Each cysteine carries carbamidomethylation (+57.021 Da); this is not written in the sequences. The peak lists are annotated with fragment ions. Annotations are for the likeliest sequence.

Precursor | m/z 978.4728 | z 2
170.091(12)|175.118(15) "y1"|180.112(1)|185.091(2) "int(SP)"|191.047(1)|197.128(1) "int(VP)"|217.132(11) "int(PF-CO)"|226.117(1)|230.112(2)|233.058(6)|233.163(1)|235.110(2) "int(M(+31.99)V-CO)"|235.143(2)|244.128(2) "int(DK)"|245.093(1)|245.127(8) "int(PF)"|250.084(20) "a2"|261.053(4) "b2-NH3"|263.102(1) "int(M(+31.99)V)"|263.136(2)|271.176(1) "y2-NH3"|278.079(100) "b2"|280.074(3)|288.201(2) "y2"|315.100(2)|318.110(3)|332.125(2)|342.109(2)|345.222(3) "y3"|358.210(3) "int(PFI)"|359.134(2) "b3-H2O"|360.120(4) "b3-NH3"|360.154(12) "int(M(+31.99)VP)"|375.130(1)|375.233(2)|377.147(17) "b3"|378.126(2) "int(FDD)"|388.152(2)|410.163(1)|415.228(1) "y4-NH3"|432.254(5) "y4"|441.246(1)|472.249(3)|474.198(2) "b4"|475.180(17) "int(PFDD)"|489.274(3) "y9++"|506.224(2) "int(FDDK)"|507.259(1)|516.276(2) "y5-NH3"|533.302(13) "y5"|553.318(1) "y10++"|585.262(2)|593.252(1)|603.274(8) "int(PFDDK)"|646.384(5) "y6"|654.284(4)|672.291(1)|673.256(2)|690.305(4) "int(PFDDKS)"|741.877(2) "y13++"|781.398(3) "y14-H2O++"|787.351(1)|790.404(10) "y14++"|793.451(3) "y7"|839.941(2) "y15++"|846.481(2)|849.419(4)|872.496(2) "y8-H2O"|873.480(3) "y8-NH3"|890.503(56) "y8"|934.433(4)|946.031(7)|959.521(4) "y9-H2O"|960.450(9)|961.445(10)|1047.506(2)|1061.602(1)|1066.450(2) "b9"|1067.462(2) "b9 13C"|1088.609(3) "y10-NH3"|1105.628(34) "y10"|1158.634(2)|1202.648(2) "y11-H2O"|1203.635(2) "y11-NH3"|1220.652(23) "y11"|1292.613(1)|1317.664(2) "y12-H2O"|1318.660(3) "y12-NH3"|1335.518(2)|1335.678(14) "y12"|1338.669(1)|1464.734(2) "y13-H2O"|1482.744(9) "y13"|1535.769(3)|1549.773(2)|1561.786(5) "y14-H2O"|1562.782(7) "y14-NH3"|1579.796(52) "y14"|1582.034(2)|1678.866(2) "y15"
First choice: NM(+31.99)VPFDDKSPFITSGIR (90%)
Calculated mass: 1954.9459 Da | Bond coverage: 15 of 16 | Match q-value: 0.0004 | Protein match: Serine hydroxymethyltransferase (glyA, A5FEF4) | Position in protein: 353-369 | Species: Flavobacterium johnsoniae | Observed mass: 1954.931 Da | Stretches of unproven order: N1-M2

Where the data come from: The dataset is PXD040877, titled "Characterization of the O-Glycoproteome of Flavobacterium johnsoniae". The sample under study is from Flavobacterium johnsoniae UW101. Recorded for this sample: strain: UW101; material: soluble fraction; extract: SDS-PAGE gel bands, trypsin digest. For digestion, trypsin was used. Instrument: Orbitrap Fusion Lumos.